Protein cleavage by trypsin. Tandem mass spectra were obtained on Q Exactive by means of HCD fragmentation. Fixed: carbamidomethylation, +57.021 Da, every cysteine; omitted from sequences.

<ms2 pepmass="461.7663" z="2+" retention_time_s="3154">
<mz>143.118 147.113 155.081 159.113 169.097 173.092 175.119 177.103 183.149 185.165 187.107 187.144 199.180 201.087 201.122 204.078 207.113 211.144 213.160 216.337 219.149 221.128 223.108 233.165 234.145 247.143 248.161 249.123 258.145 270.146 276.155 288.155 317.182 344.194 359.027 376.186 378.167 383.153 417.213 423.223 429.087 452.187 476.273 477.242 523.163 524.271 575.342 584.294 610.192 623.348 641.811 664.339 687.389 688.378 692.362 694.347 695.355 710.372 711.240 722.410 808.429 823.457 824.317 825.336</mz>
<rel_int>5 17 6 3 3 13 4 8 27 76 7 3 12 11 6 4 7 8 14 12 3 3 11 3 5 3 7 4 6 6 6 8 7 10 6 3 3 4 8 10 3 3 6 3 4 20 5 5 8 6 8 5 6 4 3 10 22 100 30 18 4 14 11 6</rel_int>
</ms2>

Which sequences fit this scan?
VISVTFEK
Confidence: 0.99
Not ruled out: nothing close

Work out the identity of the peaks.
| m/z | ion |
|---|---|
| 147.113 | y1+ |
| 159.113 | int SV-CO |
| 169.097 | int SV-H2O |
| 185.165 | a2+ |
| 187.107 | int SV |
| 201.122 | int IS |
| 213.160 | b2+ |
| 221.128 | int TF-CO |
| 249.123 | int TF |
| 258.145 | y2-H2O+ |
| 270.146 | int SVT-H2O |
| 276.155 | y2+ |
| 288.155 | int SVT |
| 378.167 | int TFE |
| 423.223 | y3+ |
| 524.271 | y4+ |
| 692.362 | y6-H2O+ |
| 710.372 | y6+ |
| 823.457 | y7+ |

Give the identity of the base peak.
You are looking at y6+ at m/z 710.372, which corresponds to the last 6 residues (SVTFEK), charge 1+.

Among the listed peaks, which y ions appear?
y1, y2, y3, y4, y6 and y7.

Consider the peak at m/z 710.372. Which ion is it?
Peak m/z 710.372 -> y6+: the last 6 residues (SVTFEK), charge 1+.